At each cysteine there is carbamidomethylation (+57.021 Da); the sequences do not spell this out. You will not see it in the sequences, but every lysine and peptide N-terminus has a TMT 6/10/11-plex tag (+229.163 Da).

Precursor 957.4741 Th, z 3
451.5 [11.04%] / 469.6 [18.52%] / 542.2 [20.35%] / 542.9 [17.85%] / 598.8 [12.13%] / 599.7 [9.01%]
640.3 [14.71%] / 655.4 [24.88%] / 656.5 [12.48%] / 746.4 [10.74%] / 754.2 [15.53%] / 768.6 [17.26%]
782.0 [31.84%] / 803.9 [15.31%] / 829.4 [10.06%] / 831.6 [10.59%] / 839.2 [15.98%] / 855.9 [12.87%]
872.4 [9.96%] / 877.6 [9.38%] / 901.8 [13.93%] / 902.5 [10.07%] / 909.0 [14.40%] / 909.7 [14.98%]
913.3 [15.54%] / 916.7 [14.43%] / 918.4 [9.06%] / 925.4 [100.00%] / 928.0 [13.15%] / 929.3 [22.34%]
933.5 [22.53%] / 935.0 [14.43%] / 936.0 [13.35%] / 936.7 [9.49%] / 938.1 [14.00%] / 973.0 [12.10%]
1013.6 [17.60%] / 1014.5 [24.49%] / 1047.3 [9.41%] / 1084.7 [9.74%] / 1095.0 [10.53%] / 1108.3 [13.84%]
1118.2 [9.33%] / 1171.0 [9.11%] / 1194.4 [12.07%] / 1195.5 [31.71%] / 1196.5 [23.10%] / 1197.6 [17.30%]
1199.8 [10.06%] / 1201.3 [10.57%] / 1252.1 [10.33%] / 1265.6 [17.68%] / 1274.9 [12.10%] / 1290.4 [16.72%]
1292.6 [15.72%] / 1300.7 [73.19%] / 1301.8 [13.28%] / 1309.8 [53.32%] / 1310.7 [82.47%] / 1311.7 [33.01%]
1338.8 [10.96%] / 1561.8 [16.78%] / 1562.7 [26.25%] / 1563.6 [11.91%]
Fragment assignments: y5 542.2, y8 +GDD 829.4, y10 +PS 1013.6, y11 +T[+79.9663] 1194.4, y12 +A 1265.6, y16 1561.8, y26^2 1292.6, b5 655.4, b11 1309.8, b16^2 839.2, y6-NH3 640.3, y25-H3PO4^2 1195.5, b8-H2O 936.7, b18-H3PO4^2 or b17^2 929.3, b5 iso1 656.5
Best hit: GPGDVVSIEILPGAAAT[+79.9663]PSGDDAQAPR (fairly high)
Formula: C117[13C]4H198N32[15N]O45P | Mass error: -2.0 ppm | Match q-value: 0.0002 | Protein: Formin-like protein 1 (Fmnl1, Q9JL26) | Protein positions: 493-519 | Organism: Mus musculus | Observed mass: 2869.400 Da | Order not shown by the fragments: P2-V5, V6-L11, P12-A15, P18-S19, G20-D22, A23-R27

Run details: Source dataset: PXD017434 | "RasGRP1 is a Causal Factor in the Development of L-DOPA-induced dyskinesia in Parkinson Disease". The biological source of the sample is Mus musculus. Conditions of this sample: material: striatum; treatment: L-DOPA; extract: phosphopeptide enrichment (Fe-NTA). The enzyme used for digestion was trypsin. Precursors were fragmented using CID; instrument: Orbitrap Fusion. Fragment m/z values are accurate only to about 0.5.